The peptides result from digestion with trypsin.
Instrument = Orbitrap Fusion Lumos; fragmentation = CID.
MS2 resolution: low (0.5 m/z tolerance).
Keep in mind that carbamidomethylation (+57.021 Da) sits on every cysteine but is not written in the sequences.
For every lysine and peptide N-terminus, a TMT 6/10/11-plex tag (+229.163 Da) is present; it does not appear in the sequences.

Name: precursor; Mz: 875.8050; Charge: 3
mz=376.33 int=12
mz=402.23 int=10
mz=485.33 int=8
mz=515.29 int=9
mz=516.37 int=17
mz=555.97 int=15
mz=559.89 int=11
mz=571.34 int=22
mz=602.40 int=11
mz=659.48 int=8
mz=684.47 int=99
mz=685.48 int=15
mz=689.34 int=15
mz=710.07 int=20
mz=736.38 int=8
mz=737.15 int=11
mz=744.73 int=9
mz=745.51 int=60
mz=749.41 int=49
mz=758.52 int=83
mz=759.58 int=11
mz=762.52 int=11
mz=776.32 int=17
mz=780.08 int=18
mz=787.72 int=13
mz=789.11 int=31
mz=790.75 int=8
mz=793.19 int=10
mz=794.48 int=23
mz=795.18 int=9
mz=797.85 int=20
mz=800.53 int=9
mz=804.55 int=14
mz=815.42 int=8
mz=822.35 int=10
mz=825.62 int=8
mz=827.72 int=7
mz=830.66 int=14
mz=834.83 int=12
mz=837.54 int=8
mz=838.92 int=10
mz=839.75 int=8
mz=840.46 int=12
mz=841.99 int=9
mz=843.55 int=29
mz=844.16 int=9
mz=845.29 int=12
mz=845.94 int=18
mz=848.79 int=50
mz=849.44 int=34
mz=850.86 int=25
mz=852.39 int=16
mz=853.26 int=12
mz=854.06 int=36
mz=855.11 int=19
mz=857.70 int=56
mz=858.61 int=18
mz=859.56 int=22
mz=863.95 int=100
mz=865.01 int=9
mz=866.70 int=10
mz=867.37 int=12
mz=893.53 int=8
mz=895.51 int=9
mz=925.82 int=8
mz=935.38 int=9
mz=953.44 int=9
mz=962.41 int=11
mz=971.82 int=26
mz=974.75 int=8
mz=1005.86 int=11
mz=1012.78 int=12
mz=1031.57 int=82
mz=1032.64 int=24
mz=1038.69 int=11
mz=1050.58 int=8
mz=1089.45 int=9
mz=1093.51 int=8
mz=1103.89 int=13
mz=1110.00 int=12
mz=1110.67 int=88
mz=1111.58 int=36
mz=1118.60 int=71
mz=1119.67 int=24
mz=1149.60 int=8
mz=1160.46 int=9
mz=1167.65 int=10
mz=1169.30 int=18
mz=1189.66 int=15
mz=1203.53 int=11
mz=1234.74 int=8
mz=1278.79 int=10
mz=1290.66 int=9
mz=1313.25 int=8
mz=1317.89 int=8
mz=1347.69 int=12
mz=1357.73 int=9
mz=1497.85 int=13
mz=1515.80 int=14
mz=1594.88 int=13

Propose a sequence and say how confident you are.
DLILPNGGTPAGTASPASSSSLLNR [very high, 99%]

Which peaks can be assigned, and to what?
402.23 is y3+ | 515.29 is y4+ | 602.40 is y5+ | 689.34 is y6+ | 776.32 is y7+ | 1031.57 is y10+ | 516.37 is y10++ | 1118.60 is y11+ | 559.89 is y11++ | 1189.66 is y12+ | 1290.66 is y13+ | 1347.69 is y14+ | 1515.80 is y16+ | 758.52 is y16++ | 971.82 is y21++ | 571.34 is b3+ | 684.47 is b4+ | 895.51 is b6+ | 1110.67 is b9+ | 1278.79 is b11+ | 1594.88 is b15+ | 797.85 is b15++ | 925.82 is b18++ | 1012.78 is b20++ | 1169.30 is b23++ | 749.41 is y16-H2O++ | 1093.51 is b9-NH3+ | 1317.89 is b12-H2O+ | 659.48 is b12-H2O++ | 745.51 is b14-H2O++ | 789.11 is b15-H2O++ | 710.07 is y15++ or b13-H2O++ | 685.48 is b4+ isotope | 1032.64 is y10+ isotope | 1111.58 is b9+ isotope | 1119.67 is y11+ isotope

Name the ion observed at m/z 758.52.
The peak at m/z 758.52 comes from y16++, that is, the last 16 residues (PAGTASPASSSSLLNR), charge 2+.

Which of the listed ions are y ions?
y3, y4, y5, y6, y7, y10, y11, y12, y13, y14, y16 and y21.

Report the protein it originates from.
Sorting nexin-30 (Snx30, Q8CE50), residues 53 to 77.

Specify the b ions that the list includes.
b3, b4, b6, b9, b11, b15, b18, b20 and b23.